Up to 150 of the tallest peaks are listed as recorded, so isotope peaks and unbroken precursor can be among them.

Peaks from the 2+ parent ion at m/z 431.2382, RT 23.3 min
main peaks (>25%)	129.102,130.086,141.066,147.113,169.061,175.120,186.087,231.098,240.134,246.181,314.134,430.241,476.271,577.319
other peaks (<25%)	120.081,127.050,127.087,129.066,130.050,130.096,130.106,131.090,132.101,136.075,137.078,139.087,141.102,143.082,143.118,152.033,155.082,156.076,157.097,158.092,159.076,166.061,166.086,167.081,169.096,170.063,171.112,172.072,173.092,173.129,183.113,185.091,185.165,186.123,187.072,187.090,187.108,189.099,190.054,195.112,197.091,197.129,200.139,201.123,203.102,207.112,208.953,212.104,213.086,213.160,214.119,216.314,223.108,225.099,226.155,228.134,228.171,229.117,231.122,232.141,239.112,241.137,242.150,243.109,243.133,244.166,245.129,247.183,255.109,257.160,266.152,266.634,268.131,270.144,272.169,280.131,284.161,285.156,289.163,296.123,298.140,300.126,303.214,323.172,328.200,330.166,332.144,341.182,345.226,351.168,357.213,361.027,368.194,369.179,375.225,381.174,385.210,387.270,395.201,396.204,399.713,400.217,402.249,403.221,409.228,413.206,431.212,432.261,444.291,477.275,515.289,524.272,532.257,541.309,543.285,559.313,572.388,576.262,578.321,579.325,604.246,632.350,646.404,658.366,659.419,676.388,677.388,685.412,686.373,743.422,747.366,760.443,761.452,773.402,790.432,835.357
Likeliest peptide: ANVTTEVK
Confidence: 99%
Modifications: none | Formula: C36H64N10O14 | Calculated monoisotopic mass: 860.4603 Da | Precursor error: +1.7 ppm | Explained intensity: 44% | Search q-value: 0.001 | Neutral mass: 860.462 Da | Order taken from the database: none
Assignments: [(129.10, "y1-H2O"), (130.09, "y1-NH3"), (131.09, "y1-NH3 13C"), (147.11, "y1"), (158.09, "a2"), (169.06, "b2-NH3"), (170.06, "b2-NH3 13C"), (186.09, "b2"), (187.09, "b2 13C"), (228.17, "y2-H2O"), (246.18, "y2"), (247.18, "y2 13C"), (257.16, "a3"), (268.13, "b3-NH3"), (285.16, "b3"), (289.16, "y5++"), (314.13, "internal TTE-H2O"), (330.17, "internal TEV"), (332.14, "internal TTE"), (357.21, "y3-H2O"), (368.19, "b4-H2O"), (369.18, "b4-NH3"), (375.23, "y3"), (431.21, "internal VTTE"), (476.27, "y4"), (477.28, "y4 13C"), (559.31, "y5-H2O"), (577.32, "y5"), (578.32, "y5 13C"), (579.33, "y5 13C2"), (676.39, "y6"), (677.39, "y6 13C"), (773.40, "y7-NH3"), (790.43, "y7")]

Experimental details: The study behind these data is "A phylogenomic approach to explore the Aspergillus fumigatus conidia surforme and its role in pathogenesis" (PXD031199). Experimental condition: material: conidial surface peptides (trypsin shaving); medium: potato dextrose agar. The peptides result from digestion with trypsin. Mass spectrometer used: Q Exactive HF.